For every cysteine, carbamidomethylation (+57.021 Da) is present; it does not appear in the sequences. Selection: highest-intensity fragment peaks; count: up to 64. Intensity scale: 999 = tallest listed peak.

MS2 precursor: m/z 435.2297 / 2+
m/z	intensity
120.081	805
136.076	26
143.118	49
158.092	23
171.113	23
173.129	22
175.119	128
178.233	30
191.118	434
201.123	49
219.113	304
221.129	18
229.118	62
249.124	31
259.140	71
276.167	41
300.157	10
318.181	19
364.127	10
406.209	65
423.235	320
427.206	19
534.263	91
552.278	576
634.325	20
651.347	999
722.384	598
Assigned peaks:
175.119	y1
276.167	y2
423.235	y3
552.278	y4
651.347	y5
722.384	y6
219.113	b2
318.181	b3
158.092	y1-NH3
259.140	y2-NH3
406.209	y3-NH3
534.263	y4-H2O
634.325	y5-NH3
191.118	a2
143.118	int AV-CO
171.113	int AV
201.123	int VE-CO
221.129	int FT-CO
229.118	int VE
249.124	int FT
300.157	int AVE
120.081	immonium F
Proposed peptides:
  FAVEFTR | confident
Formula: C41H60N10O11; Monoisotopic mass: 868.4443 Da; Error: +0.6 ppm; Backbone bonds with an ion: 6 of 6; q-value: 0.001; Protein's organism: Trichoplusia ni; Neutral mass: 868.445 Da; Order not fixed by the main ion series: none

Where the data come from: The study covers Spodoptera frugiperda and Trichoplusia ni. Sample details: strain: High Five; material: cells; extract: tryptic peptides, high pH reversed-phase prefractionated; method: MaxQuant Andromeda peak list, HCD FTMS. The digestion used trypsin. Fragment peaks have been charge-reduced to 1+ wherever their charge could be determined.